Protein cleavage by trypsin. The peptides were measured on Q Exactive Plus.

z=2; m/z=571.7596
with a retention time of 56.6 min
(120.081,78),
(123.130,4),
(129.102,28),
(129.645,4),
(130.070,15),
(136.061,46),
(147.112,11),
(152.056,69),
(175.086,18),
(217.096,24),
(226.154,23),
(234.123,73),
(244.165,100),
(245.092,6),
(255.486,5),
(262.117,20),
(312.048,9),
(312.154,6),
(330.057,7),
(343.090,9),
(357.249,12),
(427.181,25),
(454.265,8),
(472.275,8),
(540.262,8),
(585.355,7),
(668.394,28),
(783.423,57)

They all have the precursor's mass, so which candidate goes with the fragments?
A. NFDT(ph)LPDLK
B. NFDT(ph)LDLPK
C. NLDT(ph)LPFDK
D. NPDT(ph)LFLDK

Option: B; peptide: NFDT(ph)LDLPK.

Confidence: 0.99
Assignments:
| m/z | ion |
|---|---|
| 120.08 | immonium F |
| 129.10 | y1-18 |
| 147.11 | y1 |
| 226.15 | y2-18 |
| 234.12 | a2 |
| 244.17 | y2 |
| 245.09 | b2-17 |
| 262.12 | b2 |
| 357.25 | y3 |
| 454.27 | y4-18 |
| 472.28 | y4 |
| 585.36 | y5 |
| 668.39 | y6-98 |
| 783.42 | y7-98 |